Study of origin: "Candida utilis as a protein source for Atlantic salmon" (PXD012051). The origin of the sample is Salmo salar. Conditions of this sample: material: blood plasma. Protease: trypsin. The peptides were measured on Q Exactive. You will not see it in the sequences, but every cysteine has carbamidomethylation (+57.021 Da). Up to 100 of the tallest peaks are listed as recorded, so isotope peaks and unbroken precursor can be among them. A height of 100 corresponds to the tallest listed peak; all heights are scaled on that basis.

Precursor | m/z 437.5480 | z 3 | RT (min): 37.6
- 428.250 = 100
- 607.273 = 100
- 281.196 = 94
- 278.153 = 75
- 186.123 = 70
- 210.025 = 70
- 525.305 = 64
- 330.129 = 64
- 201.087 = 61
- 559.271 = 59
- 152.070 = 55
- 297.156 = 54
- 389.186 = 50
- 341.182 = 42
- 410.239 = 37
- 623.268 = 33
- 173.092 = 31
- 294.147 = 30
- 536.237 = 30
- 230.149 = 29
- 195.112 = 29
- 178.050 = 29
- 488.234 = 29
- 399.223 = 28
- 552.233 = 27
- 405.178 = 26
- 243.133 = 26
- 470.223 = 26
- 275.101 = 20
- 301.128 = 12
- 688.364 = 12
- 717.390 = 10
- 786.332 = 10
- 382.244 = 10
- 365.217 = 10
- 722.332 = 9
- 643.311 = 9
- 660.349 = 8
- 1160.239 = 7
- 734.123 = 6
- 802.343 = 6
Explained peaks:
| m/z | ion |
|---|---|
| 294.147 | y2 |
| 552.233 | y4 |
| 623.268 | y5 |
| 786.332 | y6 |
| 186.123 | b2 |
| 428.250 | b4 |
| 525.305 | b5 |
| 688.364 | b6 |
| 230.149 | y2-CH4SO |
| 405.178 | y3-H2O |
| 488.234 | y4-CH4SO |
| 559.271 | y5-CH4SO |
| 722.332 | y6-CH4SO |
| 281.196 | b3-H2O |
| 410.239 | b4-H2O |
| 330.129 | int(AEE) |
Match: GKLEPYAEEM(ox)K, probability 99%
Modifications: oxidation on M10; Molecular formula: C57H91N13O20S; Calculated mass: 1309.6224 Da; Mass error: -0.2 ppm; Matched intensity: 46%; Backbone bonds with an ion: 6 of 10; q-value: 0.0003; Precursor neutral mass: 1309.622 Da; Residues whose order the peaks leave open: G1-K2, L3-E4, M10-K11